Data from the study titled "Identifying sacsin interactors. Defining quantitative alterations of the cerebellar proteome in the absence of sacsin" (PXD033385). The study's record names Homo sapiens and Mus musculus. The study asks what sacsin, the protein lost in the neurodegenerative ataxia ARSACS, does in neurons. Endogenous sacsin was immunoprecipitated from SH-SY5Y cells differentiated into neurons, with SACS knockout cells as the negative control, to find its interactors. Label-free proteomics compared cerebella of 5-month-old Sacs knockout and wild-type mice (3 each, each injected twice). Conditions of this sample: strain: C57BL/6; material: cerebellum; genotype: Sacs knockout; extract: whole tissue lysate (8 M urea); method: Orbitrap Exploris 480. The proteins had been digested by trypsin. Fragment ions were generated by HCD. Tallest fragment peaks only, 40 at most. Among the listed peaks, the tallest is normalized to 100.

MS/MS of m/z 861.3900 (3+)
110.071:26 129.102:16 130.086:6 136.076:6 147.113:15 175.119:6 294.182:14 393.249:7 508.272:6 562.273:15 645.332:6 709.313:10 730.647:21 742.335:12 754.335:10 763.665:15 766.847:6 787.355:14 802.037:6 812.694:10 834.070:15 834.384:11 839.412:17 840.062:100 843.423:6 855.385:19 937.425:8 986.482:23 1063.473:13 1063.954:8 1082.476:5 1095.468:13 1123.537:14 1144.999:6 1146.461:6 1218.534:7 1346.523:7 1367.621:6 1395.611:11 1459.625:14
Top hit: DRWNNTPM(+15.99)DEALHFGHHDVFK 0.99
Modified residues: oxidation on M8
Precursor mass error: -2.9 ppm
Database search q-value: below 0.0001
Order not fixed by the main ion series: D1-T6, P7-D9, E10-A11, G15-H16
What each peak is:
ion	m/z
imm(H)	110.07
y1-H2O	129.10
y1-NH3	130.09
y1	147.11
y2	294.18
y3	393.25
y4	508.27
y9++	562.27
y5	645.33
b6	787.36
y7	839.41
precursor-CH4SO+++	840.06
precursor-H2O+++	855.39
y8	986.48
b18++	1095.47
y9	1123.54
b19++	1145.00
b9	1146.46
b20++	1218.53
b11	1346.52
b12	1459.63